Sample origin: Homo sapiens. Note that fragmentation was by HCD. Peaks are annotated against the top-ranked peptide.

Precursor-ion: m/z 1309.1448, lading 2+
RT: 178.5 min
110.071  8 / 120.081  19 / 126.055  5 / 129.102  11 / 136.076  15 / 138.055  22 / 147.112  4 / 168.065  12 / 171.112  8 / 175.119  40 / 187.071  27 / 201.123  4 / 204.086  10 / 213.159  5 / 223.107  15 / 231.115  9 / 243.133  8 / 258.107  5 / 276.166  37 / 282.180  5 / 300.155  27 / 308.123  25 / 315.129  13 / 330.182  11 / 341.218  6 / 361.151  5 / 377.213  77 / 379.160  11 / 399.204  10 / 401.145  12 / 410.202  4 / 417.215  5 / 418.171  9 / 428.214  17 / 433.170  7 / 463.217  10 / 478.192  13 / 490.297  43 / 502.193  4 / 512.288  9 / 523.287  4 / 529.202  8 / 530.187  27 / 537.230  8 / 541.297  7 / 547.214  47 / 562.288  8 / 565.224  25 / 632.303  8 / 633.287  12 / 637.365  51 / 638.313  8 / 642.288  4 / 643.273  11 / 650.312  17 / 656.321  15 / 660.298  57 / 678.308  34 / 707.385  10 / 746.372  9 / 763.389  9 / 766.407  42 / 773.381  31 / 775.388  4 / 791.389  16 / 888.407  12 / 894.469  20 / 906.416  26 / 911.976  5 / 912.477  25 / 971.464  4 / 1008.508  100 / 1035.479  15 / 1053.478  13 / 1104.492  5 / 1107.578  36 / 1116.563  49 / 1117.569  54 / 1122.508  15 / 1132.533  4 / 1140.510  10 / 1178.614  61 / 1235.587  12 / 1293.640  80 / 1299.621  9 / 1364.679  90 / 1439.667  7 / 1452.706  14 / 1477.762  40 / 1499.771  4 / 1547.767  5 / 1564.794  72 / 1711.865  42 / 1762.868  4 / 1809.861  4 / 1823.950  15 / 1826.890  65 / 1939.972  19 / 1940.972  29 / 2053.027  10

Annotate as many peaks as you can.
175.119 -> y1; 276.166 -> y2; 377.213 -> y3; 490.297 -> y4; 637.365 -> y5; 766.407 -> y6; 894.469 -> y7; 1008.508 -> y8; 1107.578 -> y9; 1178.614 -> y10; 1293.640 -> y11; 1364.679 -> y12; 1477.762 -> y13; 1564.794 -> y14; 1711.865 -> y15; 1826.890 -> y16; 1939.972 -> y17; 308.123 -> b3; 379.160 -> b4; 565.224 -> b6; 678.308 -> b7; 791.389 -> b8; 906.416 -> b9; 1053.478 -> b10; 1140.510 -> b11; 1439.667 -> b14; 1547.767 -> y14-NH3; 1809.861 -> y16-NH3; 361.151 -> b4-H2O; 418.171 -> b5-H2O; 547.214 -> b6-H2O; 660.298 -> b7-H2O; 773.381 -> b8-H2O; 888.407 -> b9-H2O; 1035.479 -> b10-H2O; 1122.508 -> b11-H2O; 1235.587 -> b12-H2O; 223.107 -> a2; 537.230 -> a6; 650.312 -> a7; 171.112 -> int(AV); 187.071 -> int(GE); 201.123 -> int(SL); 243.133 -> int(EL); 258.107 -> int(QE); 300.155 -> int(GEL); 315.129 -> int(GAGE); 463.217 -> int(LDFS); 120.081 -> imm F; 136.076 -> imm Y; 1940.972 -> y17 M+1

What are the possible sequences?
SYGAGELLDFSLADAVNQEFLTTR (prob. 99%)